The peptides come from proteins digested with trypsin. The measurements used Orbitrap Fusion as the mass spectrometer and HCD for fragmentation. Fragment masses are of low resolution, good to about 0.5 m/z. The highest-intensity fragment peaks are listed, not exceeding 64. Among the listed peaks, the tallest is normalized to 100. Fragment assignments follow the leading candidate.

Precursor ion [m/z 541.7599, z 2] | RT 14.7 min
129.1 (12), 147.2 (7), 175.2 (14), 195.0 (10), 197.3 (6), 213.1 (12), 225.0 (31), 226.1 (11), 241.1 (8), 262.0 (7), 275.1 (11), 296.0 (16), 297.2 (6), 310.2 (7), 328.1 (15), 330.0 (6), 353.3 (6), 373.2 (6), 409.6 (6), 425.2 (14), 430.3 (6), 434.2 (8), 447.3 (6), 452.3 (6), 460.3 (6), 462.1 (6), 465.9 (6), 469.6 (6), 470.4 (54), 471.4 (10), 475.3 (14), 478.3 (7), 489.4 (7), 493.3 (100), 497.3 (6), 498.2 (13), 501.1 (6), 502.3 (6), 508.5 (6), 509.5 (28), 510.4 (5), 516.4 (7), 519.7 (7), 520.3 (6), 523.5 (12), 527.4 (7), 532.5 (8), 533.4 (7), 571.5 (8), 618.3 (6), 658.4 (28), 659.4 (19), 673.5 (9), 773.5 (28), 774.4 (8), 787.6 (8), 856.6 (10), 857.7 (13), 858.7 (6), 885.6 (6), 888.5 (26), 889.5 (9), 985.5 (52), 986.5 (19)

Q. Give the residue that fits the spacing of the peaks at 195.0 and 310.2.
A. A difference of 115.2 is observed; it matches aspartate (D), residue mass 115.0.

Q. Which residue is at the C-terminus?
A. R, arginine.

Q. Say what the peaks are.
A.
- 175.2: y1+
- 195.0: b2+
- 310.2: b3+
- 373.2: y3+
- 425.2: b4+
- 452.3: y4-H2O+
- 470.4: y4+
- 471.4: y4+ M+1
- 493.3: y9++
- 658.4: y6+
- 773.5: y7+
- 774.4: y7+ M+1
- 888.5: y8+
- 889.5: y8+ M+1
- 985.5: y9+
- 986.5: y9+ M+1

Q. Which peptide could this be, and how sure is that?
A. PPDDSTPPTR
Reliability: 99%

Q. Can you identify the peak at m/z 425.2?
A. The peak at m/z 425.2 belongs to b4+, i.e. the first 4 residues (PPDD), charge 1+.

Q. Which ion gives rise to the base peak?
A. Peak at m/z 493.3, assigned y9++: the last 9 residues (PDDSTPPTR), charge 2+.